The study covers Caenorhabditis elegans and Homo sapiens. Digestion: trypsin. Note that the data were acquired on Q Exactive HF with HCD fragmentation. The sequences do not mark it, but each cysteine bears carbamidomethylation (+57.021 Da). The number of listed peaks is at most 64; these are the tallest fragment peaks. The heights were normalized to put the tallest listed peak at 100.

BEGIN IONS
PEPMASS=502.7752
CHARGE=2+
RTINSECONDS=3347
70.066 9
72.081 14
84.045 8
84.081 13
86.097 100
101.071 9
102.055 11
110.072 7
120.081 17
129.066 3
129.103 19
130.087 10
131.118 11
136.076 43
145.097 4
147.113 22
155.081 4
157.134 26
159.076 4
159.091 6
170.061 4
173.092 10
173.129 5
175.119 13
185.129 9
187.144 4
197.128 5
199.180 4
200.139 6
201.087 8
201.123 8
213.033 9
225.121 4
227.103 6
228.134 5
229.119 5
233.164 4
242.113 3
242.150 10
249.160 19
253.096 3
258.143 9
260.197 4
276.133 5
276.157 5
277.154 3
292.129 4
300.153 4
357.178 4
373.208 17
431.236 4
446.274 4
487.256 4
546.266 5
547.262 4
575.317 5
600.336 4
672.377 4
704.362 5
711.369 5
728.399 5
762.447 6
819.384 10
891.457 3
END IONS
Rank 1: LYQLNPEK
Conf.: 99%
Could also be: nothing close
Molecular formula: C46H73N11O14
Error: +2.0 ppm
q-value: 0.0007
Order not fixed by the main ion series: none
Ion assignments: [(86.097, "immonium L/I"), (136.076, "immonium Y"), (147.113, "y1"), (249.160, "a2"), (129.103, "y1-H2O"), (373.208, "y3"), (84.081, "immonium K-NH3"), (102.055, "immonium E"), (130.087, "y1-NH3"), (242.150, "internal QL"), (101.071, "immonium Q"), (70.066, "immonium P"), (258.143, "y2-H2O"), (84.045, "immonium E-H2O"), (227.103, "internal PE"), (200.139, "internal LN-CO"), (728.399, "y6"), (228.134, "internal LN"), (276.157, "y2"), (487.256, "y4"), (600.336, "y5"), (292.129, "internal YQ"), (891.457, "y7"), (277.154, "b2")]